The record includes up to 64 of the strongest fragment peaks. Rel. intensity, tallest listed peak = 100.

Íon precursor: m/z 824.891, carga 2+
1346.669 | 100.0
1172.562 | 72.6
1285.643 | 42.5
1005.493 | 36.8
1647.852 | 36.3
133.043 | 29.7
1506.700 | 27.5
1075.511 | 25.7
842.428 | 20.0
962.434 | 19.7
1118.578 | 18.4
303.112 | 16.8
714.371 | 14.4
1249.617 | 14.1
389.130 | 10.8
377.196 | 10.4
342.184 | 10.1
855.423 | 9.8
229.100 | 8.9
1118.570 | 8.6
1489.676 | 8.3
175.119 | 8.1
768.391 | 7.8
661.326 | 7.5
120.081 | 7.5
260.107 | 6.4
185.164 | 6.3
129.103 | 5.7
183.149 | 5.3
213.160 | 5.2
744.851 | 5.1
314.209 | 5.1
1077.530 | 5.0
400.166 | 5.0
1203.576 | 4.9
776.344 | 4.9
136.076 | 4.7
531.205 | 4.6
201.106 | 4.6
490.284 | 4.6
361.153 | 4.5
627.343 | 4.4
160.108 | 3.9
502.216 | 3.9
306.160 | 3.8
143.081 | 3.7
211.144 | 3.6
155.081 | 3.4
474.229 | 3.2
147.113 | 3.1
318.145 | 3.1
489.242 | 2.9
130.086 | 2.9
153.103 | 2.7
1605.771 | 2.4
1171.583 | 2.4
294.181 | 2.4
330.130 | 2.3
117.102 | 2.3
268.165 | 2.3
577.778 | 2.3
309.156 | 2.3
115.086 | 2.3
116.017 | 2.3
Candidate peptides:
  [+43.0058]-VC[+57.0215]PMLYQSHIAMR (prob. 0.85)
PTMs: carbamylation on the N-terminus and carbamidomethylation on C2 | Formula: C70H113N21O19S3 | Calculated mass: 1647.7684 Da | Backbone bonds with an ion: 12 of 12 | Organism: Nematostella vectensis | Precursor neutral mass: 1647.767 Da
Peaks accounted for: 115.086 a1, 133.043 immonium C(cam), 136.076 immonium Y, 143.081 b1, 175.119 y1, 201.106 internal PM-28, 229.100 internal PM, 303.112 b2, 306.160 y2, 342.184 internal PML, 377.196 y3, 389.130 internal C[+57.0215]PM, 400.166 b3, 490.284 y4, 502.216 internal C[+57.0215]PML, 531.205 b4, 627.343 y5, 714.371 y6, 744.851 y12-18(2+), 842.428 y7, 1005.493 y8, 1118.578 y9, 1249.617 y10, 1346.669 y11, 1489.676 y12-17, 1506.700 y12

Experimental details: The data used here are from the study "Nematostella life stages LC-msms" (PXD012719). This one is from Nematostella vectensis. Peptides were generated by digestion with trypsin. Acquired on Q Exactive. Fragments with a clear isotope pattern were recalculated as singly charged ions.